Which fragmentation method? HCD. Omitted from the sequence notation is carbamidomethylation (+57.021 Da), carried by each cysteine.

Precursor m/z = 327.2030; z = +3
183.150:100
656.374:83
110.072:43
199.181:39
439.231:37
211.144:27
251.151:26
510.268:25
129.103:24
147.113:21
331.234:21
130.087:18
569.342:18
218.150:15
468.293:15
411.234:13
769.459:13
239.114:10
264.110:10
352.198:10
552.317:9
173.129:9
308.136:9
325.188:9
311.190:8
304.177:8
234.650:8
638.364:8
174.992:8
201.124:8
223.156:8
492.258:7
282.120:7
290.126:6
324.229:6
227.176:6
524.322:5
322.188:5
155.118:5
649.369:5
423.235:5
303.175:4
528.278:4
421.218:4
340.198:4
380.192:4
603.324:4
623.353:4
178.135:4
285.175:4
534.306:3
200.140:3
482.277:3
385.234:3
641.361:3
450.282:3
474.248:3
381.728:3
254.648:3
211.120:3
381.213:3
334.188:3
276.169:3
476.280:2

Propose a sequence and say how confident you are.
PIISTHLAK
Estimated confidence: very high

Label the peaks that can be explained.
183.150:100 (a2+)
656.374:83 (y6+)
110.072:43 (imm. H)
199.181:39 (int(II-CO))
439.231:37 (int(ISTH))
211.144:27 (b2+)
251.151:26 (int(HL))
510.268:25 (unassigned)
129.103:24 (y1-H2O+)
147.113:21 (y1+)
331.234:21 (y3+)
130.087:18 (y1-NH3+)
569.342:18 (y5+)
218.150:15 (y2+)
468.293:15 (y4+)
411.234:13 (unassigned)
769.459:13 (y7+)
239.114:10 (int(TH))
264.110:10 (unassigned)
352.198:10 (int(THL))
552.317:9 (y5-NH3+)
173.129:9 (unassigned)
308.136:9 (unassigned)
325.188:9 (b6++)
311.190:8 (unassigned)
304.177:8 (unassigned)
234.650:8 (y4++)
638.364:8 (y6-H2O+)
174.992:8 (unassigned)
201.124:8 (y2-NH3+)
223.156:8 (int(HL-CO))
492.258:7 (unassigned)
282.120:7 (unassigned)
290.126:6 (unassigned)
324.229:6 (b3+)
227.176:6 (int(II))
524.322:5 (unassigned)
322.188:5 (int(HLA))
155.118:5 (unassigned)
649.369:5 (b6+)
423.235:5 (int(THLA))
303.175:4 (unassigned)
528.278:4 (unassigned)
421.218:4 (unassigned)
340.198:4 (unassigned)
380.192:4 (unassigned)
603.324:4 (unassigned)
623.353:4 (unassigned)
178.135:4 (unassigned)
285.175:4 (y5++)
534.306:3 (unassigned)
200.140:3 (y2-H2O+)
482.277:3 (unassigned)
385.234:3 (y7++)
641.361:3 (unassigned)
450.282:3 (y4-H2O+)
474.248:3 (unassigned)
381.728:3 (b7++)
254.648:3 (unassigned)
211.120:3 (int(TH-CO))
381.213:3 (unassigned)
334.188:3 (int(THL-H2O))
276.169:3 (y5-H2O++)
476.280:2 (unassigned)

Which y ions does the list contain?
y1, y2, y3, y4, y5, y6 and y7.

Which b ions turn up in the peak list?
b2, b3, b6 and b7.

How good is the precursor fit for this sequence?
That is an error of +1.0 ppm, since the calculated m/z is 327.2027.